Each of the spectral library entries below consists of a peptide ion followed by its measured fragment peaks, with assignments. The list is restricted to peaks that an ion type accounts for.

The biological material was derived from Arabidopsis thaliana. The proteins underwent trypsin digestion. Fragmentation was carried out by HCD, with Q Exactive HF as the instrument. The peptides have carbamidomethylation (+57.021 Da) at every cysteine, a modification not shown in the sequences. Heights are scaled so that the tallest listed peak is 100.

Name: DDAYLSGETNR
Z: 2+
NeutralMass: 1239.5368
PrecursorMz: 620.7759
mz: [939.454,776.389,758.378,663.305,646.285,576.274,465.162,437.167,390.209,302.100,274.103,235.108,231.062,207.113,203.067,201.123,183.113,175.119,136.076,102.055]
i: [23,68,3,100,3,37,17,10,5,81,12,11,40,4,5,5,18,4,31,4]
ion: ["y8","y7","y7-H2O","y6","y6-NH3","y5","b4","a4","y3","b3","a3","int AY","b2","int AY-CO","a2","int LS","int LS-H2O","y1","imm(Y)","imm(E)"]
Probability correct: 99%

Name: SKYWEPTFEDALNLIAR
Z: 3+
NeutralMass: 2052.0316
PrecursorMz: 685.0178
mz: [1014.552,885.518,699.450,694.316,590.243,586.368,511.245,472.326,359.239,246.156,216.134,199.107,175.119,159.092,136.076,120.081]
i: [12,17,35,17,11,89,13,11,31,13,15,12,32,13,54,100]
ion: ["y9","y8","y6","b5","int PTFED","y5","b8-H2O++","y4","y3","y2","b2","b2-NH3","y1","imm(W)","imm(Y)","imm(F)"]
Probability correct: 99%

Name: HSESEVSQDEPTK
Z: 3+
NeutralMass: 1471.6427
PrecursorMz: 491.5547
mz: [804.373,717.342,700.319,669.281,589.284,570.215,552.207,474.257,456.245,423.163,359.178,354.142,345.213,225.097,147.112,129.103,110.072,102.055]
i: [47,12,9,30,33,100,14,10,8,12,7,8,72,20,11,14,51,14]
ion: ["y7","y6","y6-NH3","b6","y5","b5","b5-H2O","y4","y4-H2O","b4-H2O","y6++","b3","y3","b2","y1","y1-H2O","imm(H)","imm(E)"]
Probability correct: 99%